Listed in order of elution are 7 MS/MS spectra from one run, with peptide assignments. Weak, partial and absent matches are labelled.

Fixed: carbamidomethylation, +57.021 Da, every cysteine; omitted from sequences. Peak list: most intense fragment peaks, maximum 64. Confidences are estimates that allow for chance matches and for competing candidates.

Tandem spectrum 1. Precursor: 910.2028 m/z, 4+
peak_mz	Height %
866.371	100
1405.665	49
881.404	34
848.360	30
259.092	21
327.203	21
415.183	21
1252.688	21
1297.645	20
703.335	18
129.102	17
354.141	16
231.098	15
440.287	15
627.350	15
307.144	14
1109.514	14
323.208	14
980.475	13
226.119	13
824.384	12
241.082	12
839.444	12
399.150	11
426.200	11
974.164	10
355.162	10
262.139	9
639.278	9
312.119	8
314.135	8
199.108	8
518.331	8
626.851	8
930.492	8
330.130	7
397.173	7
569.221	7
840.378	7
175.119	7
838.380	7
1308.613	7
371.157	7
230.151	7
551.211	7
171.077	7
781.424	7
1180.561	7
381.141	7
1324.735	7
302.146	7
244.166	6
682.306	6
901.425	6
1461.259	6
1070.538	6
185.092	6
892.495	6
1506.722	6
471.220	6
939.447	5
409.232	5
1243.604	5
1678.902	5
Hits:
- EEASTSLPTKPTQGASSASEPQEAPPKPAEDKKKD selected as M+1 60%
Fragment annotation: 231.10 [a2]; 241.08 [b2-H2O]; 259.09 [b2]; 262.14 [y2]; 312.12 [b3-H2O]; 330.13 [b3]; 399.15 [b4-H2O]; 518.33 [y4]; 626.85 [y11²⁺]; 627.35 [y11²⁺ M+1]; 839.44 [y15²⁺]; 930.49 [y8]; 980.48 [b20²⁺]; 1252.69 [y11]

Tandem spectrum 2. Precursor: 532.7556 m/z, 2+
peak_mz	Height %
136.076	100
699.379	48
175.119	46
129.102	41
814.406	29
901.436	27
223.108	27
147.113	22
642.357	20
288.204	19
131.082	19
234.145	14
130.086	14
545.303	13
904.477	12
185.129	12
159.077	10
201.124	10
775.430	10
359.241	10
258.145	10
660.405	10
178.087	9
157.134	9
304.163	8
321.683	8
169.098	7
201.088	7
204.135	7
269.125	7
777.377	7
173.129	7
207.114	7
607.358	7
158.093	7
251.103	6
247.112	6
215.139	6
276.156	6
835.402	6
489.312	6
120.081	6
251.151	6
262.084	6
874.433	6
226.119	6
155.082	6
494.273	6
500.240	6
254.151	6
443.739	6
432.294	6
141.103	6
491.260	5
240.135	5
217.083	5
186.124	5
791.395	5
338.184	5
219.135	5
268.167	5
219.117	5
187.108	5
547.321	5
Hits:
- YSDGPGEALR 99%
Theoretical neutral mass: 1063.4934 Da | Share of listed intensity explained: 50% | From protein: ATP-dependent RNA helicase DDX3X (DDX3X, O00571) | Protein positions: 243-252 | Species: Homo sapiens
Fragment annotation: 136.08 [immonium Y]; 155.08 [int. GP]; 157.13 [int. AL-CO]; 158.09 [y1-NH3]; 175.12 [y1]; 185.13 [int. AL]; 201.09 [int. EA]; 223.11 [a2]; 251.10 [b2]; 288.20 [y2]; 321.68 [y6²⁺]; 359.24 [y3]; 545.30 [y5]; 642.36 [y6]; 699.38 [y7]; 814.41 [y8]; 901.44 [y9]

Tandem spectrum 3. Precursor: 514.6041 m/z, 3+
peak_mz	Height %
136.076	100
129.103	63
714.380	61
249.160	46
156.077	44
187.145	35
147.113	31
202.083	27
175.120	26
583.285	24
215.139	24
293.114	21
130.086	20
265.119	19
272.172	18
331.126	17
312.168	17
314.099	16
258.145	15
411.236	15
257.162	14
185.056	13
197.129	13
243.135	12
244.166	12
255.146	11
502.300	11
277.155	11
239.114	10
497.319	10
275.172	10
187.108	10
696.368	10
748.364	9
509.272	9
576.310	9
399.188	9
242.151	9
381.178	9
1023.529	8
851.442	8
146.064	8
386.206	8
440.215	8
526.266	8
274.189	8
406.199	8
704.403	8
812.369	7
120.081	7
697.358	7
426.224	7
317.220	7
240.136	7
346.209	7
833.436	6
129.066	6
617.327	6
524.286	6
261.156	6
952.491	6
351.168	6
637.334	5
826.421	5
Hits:
- IYELATHPDVQQK 80%
- LYELATHPDVQQK 15%
Fragment annotation, taking the likeliest candidate: 129.10 [y1-H2O]; 130.09 [y1-NH3]; 136.08 [immonium Y]; 147.11 [y1]; 249.16 [a2]; 257.16 [y2-H2O]; 258.15 [y2-NH3]; 275.17 [y2]; 277.16 [b2]; 386.21 [y3-NH3]; 406.20 [b3]; 426.22 [y7²⁺]; 440.22 [int. PDVQ]; 502.30 [y4]; 617.33 [y5]; 696.37 [y6-H2O]; 697.36 [y6-NH3]; 714.38 [y6]; 833.44 [y7-H2O]; 851.44 [y7]; 952.49 [y8]; 1023.53 [y9]

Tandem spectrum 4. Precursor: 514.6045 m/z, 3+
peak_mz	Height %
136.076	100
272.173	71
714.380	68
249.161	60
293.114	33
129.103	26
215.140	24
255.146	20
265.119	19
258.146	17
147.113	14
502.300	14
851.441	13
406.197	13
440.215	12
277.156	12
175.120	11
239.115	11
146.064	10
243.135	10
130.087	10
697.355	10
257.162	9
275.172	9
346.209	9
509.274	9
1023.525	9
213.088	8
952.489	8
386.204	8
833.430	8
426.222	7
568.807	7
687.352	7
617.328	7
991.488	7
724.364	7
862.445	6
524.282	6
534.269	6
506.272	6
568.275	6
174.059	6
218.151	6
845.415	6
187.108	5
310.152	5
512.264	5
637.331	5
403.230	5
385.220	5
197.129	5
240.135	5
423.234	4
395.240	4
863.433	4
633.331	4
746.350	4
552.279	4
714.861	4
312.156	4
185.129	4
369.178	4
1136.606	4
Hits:
- IYELATHPDVQQK 80%
- LYELATHPDVQQK 15%
Fragment annotation, taking the likeliest candidate: 129.10 [y1-H2O]; 130.09 [y1-NH3]; 136.08 [immonium Y]; 147.11 [y1]; 185.13 [int. LA]; 213.09 [int. PD]; 215.14 [int. EL-CO]; 239.12 [int. TH]; 243.14 [int. EL]; 249.16 [a2]; 257.16 [y2-H2O]; 258.15 [y2-NH3]; 265.12 [int. YE-CO]; 275.17 [y2]; 277.16 [b2]; 293.11 [int. YE]; 310.15 [int. ATH]; 312.16 [int. PDV]; 385.22 [y3-H2O]; 386.20 [y3-NH3]; 403.23 [y3]; 406.20 [b3]; 423.23 [int. LATH]; 426.22 [y7²⁺]; 440.22 [int. PDVQ]; 502.30 [y4]; 512.26 [y9²⁺]; 568.28 [int. PDVQQ]; 568.81 [y10²⁺]; 617.33 [y5]; 633.33 [y11²⁺]; 697.36 [y6-NH3]; 714.38 [y6]; 714.86 [y12²⁺]; 833.43 [y7-H2O]; 851.44 [y7]; 952.49 [y8]; 1023.53 [y9]; 1136.61 [y10]

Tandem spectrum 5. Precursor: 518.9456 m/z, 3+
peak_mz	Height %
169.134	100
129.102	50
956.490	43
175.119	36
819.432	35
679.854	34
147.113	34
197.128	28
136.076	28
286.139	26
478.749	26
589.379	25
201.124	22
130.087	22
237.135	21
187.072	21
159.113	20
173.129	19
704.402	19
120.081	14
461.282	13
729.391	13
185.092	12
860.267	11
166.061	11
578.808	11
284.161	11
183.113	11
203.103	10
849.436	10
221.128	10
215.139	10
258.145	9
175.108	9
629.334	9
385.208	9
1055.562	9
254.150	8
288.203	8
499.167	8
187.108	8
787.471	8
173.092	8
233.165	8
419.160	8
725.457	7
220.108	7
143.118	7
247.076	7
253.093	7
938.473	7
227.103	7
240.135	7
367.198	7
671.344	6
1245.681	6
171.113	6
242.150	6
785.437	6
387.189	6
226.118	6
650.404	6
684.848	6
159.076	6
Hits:
- PVTTTVHDDKGTKR 99%
Theoretical neutral mass: 1553.8162 Da | Share of listed intensity explained: 54% | From protein: 3-ketoacyl-CoA thiolase, peroxisomal (ACAA1, P09110) | Protein positions: 225-238 | Species: Homo sapiens
Fragment annotation: 159.08 [int. GT]; 169.13 [a2]; 173.13 [int. VT-CO]; 175.11 [int. TT-CO]; 175.12 [y1]; 183.11 [int. VT-H2O]; 185.09 [int. TT-H2O]; 197.13 [b2]; 201.12 [int. VT]; 203.10 [int. TT]; 237.14 [int. VH]; 253.09 [int. HD]; 461.28 [y4]; 478.75 [y8²⁺]; 578.81 [y10²⁺]; 589.38 [y5]; 629.33 [y11²⁺]; 671.34 [y12-NH3²⁺]; 679.85 [y12²⁺]; 704.40 [y6]; 729.39 [y13²⁺]; 819.43 [y7]; 938.47 [y8-H2O]; 956.49 [y8]; 1055.56 [y9]

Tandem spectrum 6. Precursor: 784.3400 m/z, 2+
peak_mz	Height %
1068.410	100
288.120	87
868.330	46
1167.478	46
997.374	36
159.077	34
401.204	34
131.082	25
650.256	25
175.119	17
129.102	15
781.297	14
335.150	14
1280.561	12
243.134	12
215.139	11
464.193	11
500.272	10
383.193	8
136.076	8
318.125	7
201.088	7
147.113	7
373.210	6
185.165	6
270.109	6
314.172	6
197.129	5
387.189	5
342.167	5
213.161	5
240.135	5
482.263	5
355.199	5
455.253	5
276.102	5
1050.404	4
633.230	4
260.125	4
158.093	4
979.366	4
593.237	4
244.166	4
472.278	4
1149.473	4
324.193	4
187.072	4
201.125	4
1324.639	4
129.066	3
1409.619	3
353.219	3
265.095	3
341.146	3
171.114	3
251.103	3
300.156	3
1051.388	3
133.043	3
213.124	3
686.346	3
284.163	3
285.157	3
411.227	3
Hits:
- SAELVAESMGEECR 99%
Theoretical neutral mass: 1566.6654 Da | Share of listed intensity explained: 86% | From protein: Glycine dehydrogenase (decarboxylating), mitochondrial (GLDC, P23378) | Protein positions: 493-506 | Species: Homo sapiens
Fragment annotation: 131.08 [a2]; 133.04 [immonium C(cam)]; 158.09 [y1-NH3]; 159.08 [b2]; 171.11 [int. VA]; 175.12 [y1]; 185.17 [int. LV-CO]; 187.07 [int. GE]; 201.09 [int. AE]; 213.16 [int. LV]; 215.14 [int. EL-CO]; 243.13 [int. EL]; 260.13 [a3]; 270.11 [b3-H2O]; 276.10 [int. SMG]; 288.12 [b3]; 300.16 [int. VAE]; 314.17 [int. AEL]; 318.13 [y2-NH3]; 335.15 [y2]; 373.21 [a4]; 383.19 [b4-H2O]; 387.19 [int. VAES]; 401.20 [b4]; 464.19 [y3]; 472.28 [a5]; 482.26 [b5-H2O]; 500.27 [b5]; 593.24 [y4]; 633.23 [y5-NH3]; 650.26 [y5]; 781.30 [y6]; 868.33 [y7]; 979.37 [y8-H2O]; 997.37 [y8]; 1050.40 [y9-H2O]; 1051.39 [y9-NH3]; 1068.41 [y9]; 1149.47 [y10-H2O]; 1167.48 [y10]; 1280.56 [y11]

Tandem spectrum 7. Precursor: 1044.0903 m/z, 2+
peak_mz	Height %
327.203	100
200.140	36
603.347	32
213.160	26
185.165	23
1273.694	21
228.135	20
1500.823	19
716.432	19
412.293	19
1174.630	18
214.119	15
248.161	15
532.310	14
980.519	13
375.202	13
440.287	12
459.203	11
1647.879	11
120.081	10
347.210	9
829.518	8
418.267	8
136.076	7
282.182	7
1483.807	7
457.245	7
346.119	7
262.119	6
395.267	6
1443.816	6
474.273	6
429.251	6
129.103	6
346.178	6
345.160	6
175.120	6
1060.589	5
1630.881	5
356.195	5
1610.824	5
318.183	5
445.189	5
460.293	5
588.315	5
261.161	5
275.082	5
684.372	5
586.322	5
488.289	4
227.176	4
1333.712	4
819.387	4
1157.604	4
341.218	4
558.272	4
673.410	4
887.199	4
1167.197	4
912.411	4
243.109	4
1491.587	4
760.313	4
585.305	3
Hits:
- LVNIFGGIVNCAIIANGITK 99%
Theoretical neutral mass: 2086.1609 Da | Share of listed intensity explained: 79% | From protein: Succinate--CoA ligase [GDP-forming] subunit beta, mitochondrial (SUCLG2, Q96I99) | Protein positions: 359-378 | Species: Homo sapiens
Fragment annotation: 120.08 [immonium F]; 129.10 [y1-H2O]; 185.17 [a2]; 200.14 [int. NI-CO]; 213.16 [b2]; 214.12 [int. VN]; 227.18 [int. II]; 228.14 [int. NI]; 243.11 [int. ANG]; 248.16 [y2]; 261.16 [int. IF]; 262.12 [int. FGG]; 275.08 [int. NC]; 318.18 [int. IFG]; 327.20 [b3]; 345.16 [int. CAI]; 346.12 [int. NCA]; 356.20 [int. IANG]; 375.20 [int. NIF]; 412.29 [a4]; 418.27 [y4]; 440.29 [b4]; 445.19 [int. VNCA]; 459.20 [int. NCAI]; 474.27 [int. VNIF]; 532.31 [y5]; 586.32 [y6-NH3]; 603.35 [y6]; 684.37 [b7-NH3]; 716.43 [y7]; 829.52 [y8]; 1060.59 [y10]; 1157.60 [y11-NH3]; 1174.63 [y11]; 1273.69 [y12]; 1483.81 [y15-NH3]; 1500.82 [y15]; 1647.88 [y16]

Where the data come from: Source organism: Homo sapiens. A draft map of the human proteome built by deep proteomic profiling of 30 histologically normal human samples: 17 adult tissues, 7 fetal tissues and 6 purified primary blood cell types. Each sample was fractionated at protein level (SDS-PAGE gel) or peptide level (basic reversed-phase), and each fraction was analysed by high-resolution LC-MS/MS on two Orbitrap instruments. Dissociation method: HCD.